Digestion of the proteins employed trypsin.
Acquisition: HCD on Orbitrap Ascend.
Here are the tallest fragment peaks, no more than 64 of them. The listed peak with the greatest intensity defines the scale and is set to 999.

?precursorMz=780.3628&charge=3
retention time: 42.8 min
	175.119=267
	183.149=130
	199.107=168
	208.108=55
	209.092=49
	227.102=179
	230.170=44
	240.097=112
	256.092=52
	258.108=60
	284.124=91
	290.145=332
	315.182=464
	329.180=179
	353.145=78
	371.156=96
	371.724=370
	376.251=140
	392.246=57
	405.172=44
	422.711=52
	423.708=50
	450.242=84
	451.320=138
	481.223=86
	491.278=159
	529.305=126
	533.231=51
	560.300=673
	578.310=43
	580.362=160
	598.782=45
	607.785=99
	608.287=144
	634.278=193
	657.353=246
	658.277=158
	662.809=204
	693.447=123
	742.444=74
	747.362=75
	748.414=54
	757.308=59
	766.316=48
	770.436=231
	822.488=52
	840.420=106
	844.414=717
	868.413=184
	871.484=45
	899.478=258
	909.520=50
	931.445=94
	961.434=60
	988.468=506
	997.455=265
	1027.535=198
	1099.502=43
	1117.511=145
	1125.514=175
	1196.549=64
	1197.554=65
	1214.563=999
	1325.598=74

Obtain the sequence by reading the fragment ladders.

The uncharged mass of the precursor at m/z 780.3628 (3+) is 2338.067 Da.

In the y series, reading runs from the C-terminus and begins at water plus a proton (19.018):
y1 175.119: +156.101 = R
y2 290.145: +115.026 = D
y3 405.172: +115.027 = D
y4 533.231: +128.059 = Q
y5 634.278: +101.047 = T
y6 747.362: +113.084 = L/I
y7 844.414: +97.052 = P
y8 931.445: +87.031 = S
y9 988.468: +57.023 = G
y10 1117.511: +129.043 = E
y11 1214.563: +97.052 = P
Remainder from the last y ion to MH+: 1124.51 = an unresolved gap

Start at 1.007 (a proton) and follow the b series from the N-terminus:
b1 376.251: +375.244 = A with the terminal +304.21
b2 491.278: +115.027 = D
b3 658.277: +166.999 = S(+79.97)
b5 868.413: +210.136 = a gap (could be L/I + P, in either order)
b6 997.455: +129.042 = E
b7 1125.514: +128.059 = Q

Sequence with mass gaps: (+304.21)-ADS(+79.97){210.136}EQPEGSPLTQDDR. Each L may be isoleucine.

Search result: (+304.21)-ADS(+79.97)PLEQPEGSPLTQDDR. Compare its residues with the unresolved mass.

The gap of 210.136 is PL, calculated 210.137.
Calculated mass 2338.065 Da; observed 2338.067 Da.

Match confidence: 0.99
Labelled peaks: 175.119 [y_1] | 199.107 [internal PE-CO] | 209.092 [internal PE-H2O] | 227.102 [internal PE] | 240.097 [internal EQ-H2O] | 258.108 [internal EQ] | 284.124 [internal PEG] | 290.145 [y_2] | 371.156 [internal PEGS] | 376.251 [b_1] | 405.172 [y_3] | 422.711 [y_7²⁺] | 491.278 [b_2] | 533.231 [y_4] | 560.300 [b_3-H3PO4] | 598.782 [y_11-H2O²⁺] | 607.785 [y_11²⁺] | 608.287 [y_11²⁺+i] | 634.278 [y_5] | 657.353 [b_4-H3PO4] | 658.277 [b_3] | 662.809 [y_12-H2O²⁺] | 747.362 [y_6] | 770.436 [b_5-H3PO4] | 840.420 [a_5] | 844.414 [y_7] | 868.413 [b_5] | 899.478 [b_6-H3PO4] | 931.445 [y_8] | 988.468 [y_9] | 997.455 [b_6] | 1027.535 [b_7-H3PO4] | 1099.502 [y_10-H2O] | 1117.511 [y_10] | 1125.514 [b_7] | 1196.549 [y_11-H2O] | 1197.554 [y_11-H2O+i] | 1214.563 [y_11] | 1325.598 [y_12-NH3]